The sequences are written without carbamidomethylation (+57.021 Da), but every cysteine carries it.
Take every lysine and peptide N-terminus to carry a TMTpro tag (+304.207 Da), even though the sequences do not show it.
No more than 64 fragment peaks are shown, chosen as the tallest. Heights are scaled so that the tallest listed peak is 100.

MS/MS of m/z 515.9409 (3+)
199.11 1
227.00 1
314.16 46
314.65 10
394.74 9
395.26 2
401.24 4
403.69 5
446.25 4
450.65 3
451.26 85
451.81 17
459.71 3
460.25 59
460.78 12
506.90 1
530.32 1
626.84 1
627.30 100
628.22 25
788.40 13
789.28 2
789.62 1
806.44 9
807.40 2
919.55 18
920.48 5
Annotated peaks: 314.16: y5^2, 394.74: b5-H2O^2, 401.24: y3, 403.69: b5^2, 451.26: b6-H2O^2, 460.25: b6^2, 530.32: y4, 627.30: y5, 628.22: y5 iso1, 788.40: b5-H2O, 789.28: b5-H2O iso1, 806.44: b5, 807.40: b5 iso1, 919.55: b6, 920.48: b6 iso1
Peptide candidates: {"AVDESIPEPER": "90%"}
Chemical formula: C60[13C]7H109N15[15N]2O24
Theoretical neutral mass: 1544.8007 Da
Precursor mass error: +0.1 ppm
Intensity explained: 87%
Protein match: Elongation factor Tu (tuf, A0A291QDM5)
Location: 197-207
Organism: Streptomyces formicae

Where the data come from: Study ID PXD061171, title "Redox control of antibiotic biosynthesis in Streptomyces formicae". The sample was sourced from Streptomyces formicae. Conditions of this sample: material: whole-cell biomass; medium: SFM agar; time: 5 days growth. Proteolytic enzyme: trypsin. Precursors were fragmented using CID; instrument: Orbitrap Eclipse. MS2 resolution: low (0.5 m/z tolerance).